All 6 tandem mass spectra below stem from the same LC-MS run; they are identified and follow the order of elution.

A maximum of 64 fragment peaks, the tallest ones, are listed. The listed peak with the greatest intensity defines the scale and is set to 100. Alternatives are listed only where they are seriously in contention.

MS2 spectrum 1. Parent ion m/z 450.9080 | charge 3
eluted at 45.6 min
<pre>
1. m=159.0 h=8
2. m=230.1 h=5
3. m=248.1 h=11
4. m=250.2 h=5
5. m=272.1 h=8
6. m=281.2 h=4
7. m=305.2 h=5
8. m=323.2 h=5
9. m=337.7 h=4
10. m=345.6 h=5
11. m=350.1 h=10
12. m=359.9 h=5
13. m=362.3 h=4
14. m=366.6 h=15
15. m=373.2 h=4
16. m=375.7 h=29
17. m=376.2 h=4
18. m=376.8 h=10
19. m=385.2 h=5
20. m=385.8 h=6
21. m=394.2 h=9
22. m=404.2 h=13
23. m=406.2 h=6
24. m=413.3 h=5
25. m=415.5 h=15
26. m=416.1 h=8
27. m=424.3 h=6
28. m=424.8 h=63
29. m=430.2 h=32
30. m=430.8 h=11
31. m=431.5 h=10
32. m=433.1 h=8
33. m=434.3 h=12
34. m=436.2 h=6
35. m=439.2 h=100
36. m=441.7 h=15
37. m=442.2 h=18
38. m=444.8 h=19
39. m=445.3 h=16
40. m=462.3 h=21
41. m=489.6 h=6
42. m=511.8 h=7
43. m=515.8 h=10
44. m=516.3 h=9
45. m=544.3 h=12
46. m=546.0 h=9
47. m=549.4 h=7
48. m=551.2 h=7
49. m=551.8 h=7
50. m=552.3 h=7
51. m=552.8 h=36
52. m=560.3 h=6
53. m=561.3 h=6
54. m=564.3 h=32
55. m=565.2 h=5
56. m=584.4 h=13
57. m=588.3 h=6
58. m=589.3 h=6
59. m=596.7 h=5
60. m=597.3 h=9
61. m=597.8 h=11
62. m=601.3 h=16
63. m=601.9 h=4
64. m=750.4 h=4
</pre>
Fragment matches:
| m/z | ion |
|---|---|
| 159.0 | W immonium |
| 272.1 | y(2) |
| 362.3 | b(1) |
| 373.2 | y(3) |
| 394.2 | y(7)^2 |
| 404.2 | b(5)^2 |
| 430.2 | y(4) |
| 444.8 | y(8)^2 |
| 544.3 | y(5) |
| 564.3 | b(3) |
| 565.2 | b(3) iso1 |
| 601.3 | y(6) |
| 750.4 | b(4) |
Putative peptide: [TMTpro]-GTTWGNGTPR
Chance of being right: 99%
Next best: -
Explained intensity: 21%; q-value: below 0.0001; Order not shown by the fragments: P9-R10

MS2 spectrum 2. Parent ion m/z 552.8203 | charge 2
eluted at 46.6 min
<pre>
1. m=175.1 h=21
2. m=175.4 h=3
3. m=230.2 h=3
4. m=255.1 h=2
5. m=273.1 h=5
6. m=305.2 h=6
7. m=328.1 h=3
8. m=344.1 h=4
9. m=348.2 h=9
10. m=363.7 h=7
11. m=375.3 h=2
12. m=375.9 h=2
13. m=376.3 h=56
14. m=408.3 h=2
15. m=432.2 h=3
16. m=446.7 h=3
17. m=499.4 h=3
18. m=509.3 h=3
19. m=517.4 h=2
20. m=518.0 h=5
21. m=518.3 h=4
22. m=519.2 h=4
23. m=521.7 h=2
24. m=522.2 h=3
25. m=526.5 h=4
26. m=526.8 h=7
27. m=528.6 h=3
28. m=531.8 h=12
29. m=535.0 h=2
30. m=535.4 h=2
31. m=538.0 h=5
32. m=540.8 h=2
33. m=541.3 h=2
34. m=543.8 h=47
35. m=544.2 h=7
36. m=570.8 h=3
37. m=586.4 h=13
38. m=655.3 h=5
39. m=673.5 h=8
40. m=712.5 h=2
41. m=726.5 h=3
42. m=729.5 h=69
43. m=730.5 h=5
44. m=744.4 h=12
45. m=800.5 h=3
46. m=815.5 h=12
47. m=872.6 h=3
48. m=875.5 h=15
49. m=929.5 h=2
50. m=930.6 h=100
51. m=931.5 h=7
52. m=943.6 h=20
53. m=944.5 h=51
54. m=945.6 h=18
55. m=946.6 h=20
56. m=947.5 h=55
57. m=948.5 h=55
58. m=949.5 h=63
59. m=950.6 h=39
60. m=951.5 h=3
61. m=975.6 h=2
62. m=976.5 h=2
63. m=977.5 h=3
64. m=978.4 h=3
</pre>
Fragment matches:
| m/z | ion |
|---|---|
| 175.1 | y(1) |
| 273.1 | y(2)-NH3 |
| 344.1 | y(3)-NH3 |
| 348.2 | a(1) |
| 376.3 | b(1) |
| 432.2 | y(4) |
| 543.8 | precursor-H2O^2 |
| 586.4 | b(3) |
| 655.3 | b(4)-H2O |
| 673.5 | b(4) |
| 726.5 | b(5)-H2O |
| 729.5 | y(7) |
| 730.5 | y(7) iso1 |
| 744.4 | b(5) |
| 815.5 | b(6) |
| 930.6 | b(7) |
| 931.5 | b(7) iso1 |
Putative peptide: [TMTpro]-APLSAADR
Chance of being right: 99%
Next best: -
Explained intensity: 45%; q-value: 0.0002; Order not shown by the fragments: P2-L3

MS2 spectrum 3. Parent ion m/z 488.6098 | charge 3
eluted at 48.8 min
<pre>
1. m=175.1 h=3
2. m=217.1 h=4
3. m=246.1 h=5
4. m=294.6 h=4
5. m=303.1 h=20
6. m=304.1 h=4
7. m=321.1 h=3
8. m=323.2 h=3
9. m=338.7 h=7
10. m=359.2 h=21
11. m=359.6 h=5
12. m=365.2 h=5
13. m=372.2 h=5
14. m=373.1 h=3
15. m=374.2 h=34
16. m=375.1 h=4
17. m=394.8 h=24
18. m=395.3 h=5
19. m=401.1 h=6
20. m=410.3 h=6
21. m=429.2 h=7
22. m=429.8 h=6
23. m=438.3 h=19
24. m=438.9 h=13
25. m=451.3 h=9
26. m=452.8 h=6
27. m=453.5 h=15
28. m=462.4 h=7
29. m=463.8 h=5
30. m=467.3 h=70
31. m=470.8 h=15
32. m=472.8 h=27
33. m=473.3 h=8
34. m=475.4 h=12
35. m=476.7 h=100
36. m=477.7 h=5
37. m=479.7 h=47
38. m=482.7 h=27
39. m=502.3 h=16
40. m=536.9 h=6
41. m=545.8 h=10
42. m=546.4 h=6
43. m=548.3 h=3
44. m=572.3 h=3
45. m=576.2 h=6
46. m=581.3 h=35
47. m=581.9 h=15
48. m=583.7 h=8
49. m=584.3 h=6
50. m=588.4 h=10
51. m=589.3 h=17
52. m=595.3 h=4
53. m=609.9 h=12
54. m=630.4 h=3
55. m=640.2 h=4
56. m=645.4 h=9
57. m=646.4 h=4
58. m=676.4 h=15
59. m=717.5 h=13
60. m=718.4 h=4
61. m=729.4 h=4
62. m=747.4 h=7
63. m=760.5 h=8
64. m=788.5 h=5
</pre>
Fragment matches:
| m/z | ion |
|---|---|
| 175.1 | y(1) |
| 246.1 | y(2) |
| 303.1 | y(3) |
| 338.7 | y(7)^2 |
| 374.2 | y(4) or y(8)^2 |
| 394.8 | b(5)^2 |
| 438.3 | b(6)^2 |
| 438.9 | y(9)^2 |
| 472.8 | b(7)-H2O^2 |
| 475.4 | b(2) |
| 482.7 | precursor-H2O^3 |
| 502.3 | y(5) |
| 545.8 | b(8)^2 |
| 581.3 | b(9)^2 |
| 588.4 | b(3) |
| 589.3 | y(6) |
| 609.9 | b(10)^2 |
| 645.4 | b(11)^2 |
| 676.4 | y(7) |
| 717.5 | b(4) |
| 718.4 | b(4) iso1 |
| 747.4 | y(8) |
| 788.5 | b(5) |
Putative peptide: [TMTpro]-AVIEASSQAGAR
Chance of being right: 99%
Next best: -
Explained intensity: 43%; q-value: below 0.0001; Order not shown by the fragments: A1-V2

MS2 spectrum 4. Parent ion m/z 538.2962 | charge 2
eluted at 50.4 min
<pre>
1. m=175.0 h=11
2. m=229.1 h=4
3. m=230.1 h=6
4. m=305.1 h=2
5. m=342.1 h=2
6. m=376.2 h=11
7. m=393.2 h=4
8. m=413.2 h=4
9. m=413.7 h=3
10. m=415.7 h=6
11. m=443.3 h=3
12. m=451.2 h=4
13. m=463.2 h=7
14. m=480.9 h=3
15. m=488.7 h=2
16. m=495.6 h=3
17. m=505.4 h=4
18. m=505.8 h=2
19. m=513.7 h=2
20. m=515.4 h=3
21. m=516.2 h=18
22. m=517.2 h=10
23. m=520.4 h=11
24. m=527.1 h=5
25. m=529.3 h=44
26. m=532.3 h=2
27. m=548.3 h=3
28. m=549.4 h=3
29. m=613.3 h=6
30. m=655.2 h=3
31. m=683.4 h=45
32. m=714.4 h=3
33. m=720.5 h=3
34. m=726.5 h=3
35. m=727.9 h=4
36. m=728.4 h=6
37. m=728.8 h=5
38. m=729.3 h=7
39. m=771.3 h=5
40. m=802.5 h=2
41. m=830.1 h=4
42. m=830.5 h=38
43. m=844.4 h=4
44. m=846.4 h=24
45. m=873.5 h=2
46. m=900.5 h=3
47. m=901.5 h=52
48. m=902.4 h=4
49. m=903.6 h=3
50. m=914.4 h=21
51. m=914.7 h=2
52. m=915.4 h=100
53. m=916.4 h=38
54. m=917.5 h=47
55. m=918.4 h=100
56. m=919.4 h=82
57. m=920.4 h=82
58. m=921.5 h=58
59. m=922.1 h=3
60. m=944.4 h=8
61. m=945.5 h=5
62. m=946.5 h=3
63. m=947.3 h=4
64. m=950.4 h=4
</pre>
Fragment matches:
| m/z | ion |
|---|---|
| 175.0 | y(1) |
| 376.2 | y(3)-NH3 |
| 393.2 | y(3) |
| 463.2 | b(2) |
| 520.4 | b(3) |
| 529.3 | precursor-H2O^2 |
| 613.3 | y(5) |
| 683.4 | b(4) |
| 714.4 | y(6) |
| 802.5 | a(5) |
| 830.5 | b(5) |
| 873.5 | a(6) |
| 901.5 | b(6) |
| 902.4 | b(6) iso1 |
Putative peptide: [TMTpro]-GTGYFAR
Chance of being right: 99%
Next best: -
Explained intensity: 25%; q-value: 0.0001; Order not shown by the fragments: none

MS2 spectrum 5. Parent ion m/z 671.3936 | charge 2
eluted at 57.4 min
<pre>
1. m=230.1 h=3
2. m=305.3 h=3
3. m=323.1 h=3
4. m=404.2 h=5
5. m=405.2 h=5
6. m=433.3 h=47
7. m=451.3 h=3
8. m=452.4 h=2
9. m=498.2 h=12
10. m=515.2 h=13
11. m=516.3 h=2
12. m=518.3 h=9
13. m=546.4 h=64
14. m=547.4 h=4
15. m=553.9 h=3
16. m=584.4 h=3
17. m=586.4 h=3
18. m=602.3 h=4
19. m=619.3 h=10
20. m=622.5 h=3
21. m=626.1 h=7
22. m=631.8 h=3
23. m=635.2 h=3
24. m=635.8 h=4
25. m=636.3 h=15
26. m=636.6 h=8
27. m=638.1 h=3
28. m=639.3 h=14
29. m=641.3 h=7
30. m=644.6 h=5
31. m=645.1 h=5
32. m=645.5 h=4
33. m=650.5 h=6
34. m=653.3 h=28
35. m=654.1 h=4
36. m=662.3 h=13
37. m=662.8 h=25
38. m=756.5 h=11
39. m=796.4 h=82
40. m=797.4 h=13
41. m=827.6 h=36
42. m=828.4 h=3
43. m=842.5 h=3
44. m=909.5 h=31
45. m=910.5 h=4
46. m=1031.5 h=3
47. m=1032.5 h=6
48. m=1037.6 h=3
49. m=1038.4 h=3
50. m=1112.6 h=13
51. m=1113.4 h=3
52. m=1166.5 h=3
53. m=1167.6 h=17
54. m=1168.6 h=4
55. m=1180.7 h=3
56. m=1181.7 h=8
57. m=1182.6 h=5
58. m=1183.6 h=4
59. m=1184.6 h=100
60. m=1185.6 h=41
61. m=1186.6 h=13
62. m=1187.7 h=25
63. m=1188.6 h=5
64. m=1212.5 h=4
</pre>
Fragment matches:
| m/z | ion |
|---|---|
| 405.2 | a(1) |
| 433.3 | b(1) |
| 498.2 | y(4)-NH3 |
| 515.2 | y(4) |
| 516.3 | y(4) iso1 |
| 518.3 | a(2) |
| 546.4 | b(2) |
| 547.4 | b(2) iso1 |
| 586.4 | y(5) |
| 662.3 | precursor-H2O^2 |
| 756.5 | b(4) |
| 796.4 | y(7) |
| 797.4 | y(7) iso1 |
| 827.6 | b(5) |
| 828.4 | b(5) iso1 |
| 909.5 | y(8) |
| 910.5 | y(8) iso1 |
| 1167.6 | b(8) |
| 1168.6 | b(8) iso1 |
Putative peptide: [TMTpro]-QIPLAPNER
Chance of being right: 99%
Next best: -
Explained intensity: 47%; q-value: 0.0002; Order not shown by the fragments: P3-L4, P6-E8

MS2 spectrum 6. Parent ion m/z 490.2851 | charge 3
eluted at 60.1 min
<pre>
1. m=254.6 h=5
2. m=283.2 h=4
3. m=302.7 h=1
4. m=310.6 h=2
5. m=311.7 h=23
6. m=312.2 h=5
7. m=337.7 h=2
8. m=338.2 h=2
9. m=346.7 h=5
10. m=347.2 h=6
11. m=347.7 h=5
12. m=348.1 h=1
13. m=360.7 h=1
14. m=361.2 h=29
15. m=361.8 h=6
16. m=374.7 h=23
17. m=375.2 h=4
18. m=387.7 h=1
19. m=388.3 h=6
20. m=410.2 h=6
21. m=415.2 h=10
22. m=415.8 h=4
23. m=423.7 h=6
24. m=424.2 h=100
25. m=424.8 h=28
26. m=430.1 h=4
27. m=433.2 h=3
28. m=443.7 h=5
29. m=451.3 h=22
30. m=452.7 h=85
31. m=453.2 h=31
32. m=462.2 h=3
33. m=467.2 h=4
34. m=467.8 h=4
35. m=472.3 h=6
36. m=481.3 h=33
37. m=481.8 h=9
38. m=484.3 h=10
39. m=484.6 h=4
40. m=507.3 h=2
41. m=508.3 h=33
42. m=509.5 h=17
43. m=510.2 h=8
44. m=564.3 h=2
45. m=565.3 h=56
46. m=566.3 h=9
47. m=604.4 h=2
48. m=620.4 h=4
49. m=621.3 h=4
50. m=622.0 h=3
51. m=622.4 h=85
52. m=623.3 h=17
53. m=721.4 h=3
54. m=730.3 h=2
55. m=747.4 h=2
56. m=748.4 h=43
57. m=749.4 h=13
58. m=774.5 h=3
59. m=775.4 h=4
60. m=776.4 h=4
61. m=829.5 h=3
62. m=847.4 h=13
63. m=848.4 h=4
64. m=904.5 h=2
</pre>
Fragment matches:
| m/z | ion |
|---|---|
| 254.6 | y(2)^2 |
| 283.2 | y(3)^2 |
| 311.7 | y(4)^2 |
| 361.2 | y(5)^2 |
| 374.7 | b(3)^2 |
| 415.2 | b(4)-H2O^2 |
| 424.2 | b(4)^2 |
| 451.3 | y(1) |
| 452.7 | b(5)^2 |
| 472.3 | b(6)-H2O^2 |
| 481.3 | b(6)^2 |
| 484.3 | precursor-H2O^3 |
| 508.3 | y(2) |
| 565.3 | y(3) |
| 566.3 | y(3) iso1 |
| 620.4 | b(2) |
| 622.4 | y(4) |
| 623.3 | y(4) iso1 |
| 721.4 | y(5) |
| 748.4 | b(3) |
| 749.4 | b(3) iso1 |
| 847.4 | b(4) |
| 848.4 | b(4) iso1 |
| 904.5 | b(5) |
Putative peptide: [TMTpro]-WEQVGGGK[TMTpro]
Chance of being right: 99%
Next best: -
Explained intensity: 75%; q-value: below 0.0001; Order not shown by the fragments: W1-E2

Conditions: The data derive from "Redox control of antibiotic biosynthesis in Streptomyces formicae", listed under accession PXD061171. Sample from Streptomyces formicae. Recorded for this sample: material: whole-cell biomass; medium: SFM agar; time: 5 days growth. Proteins were digested with trypsin. Peptides were fragmented with CID and the spectra were recorded on Orbitrap Eclipse. Fragment tolerance: 0.5 m/z.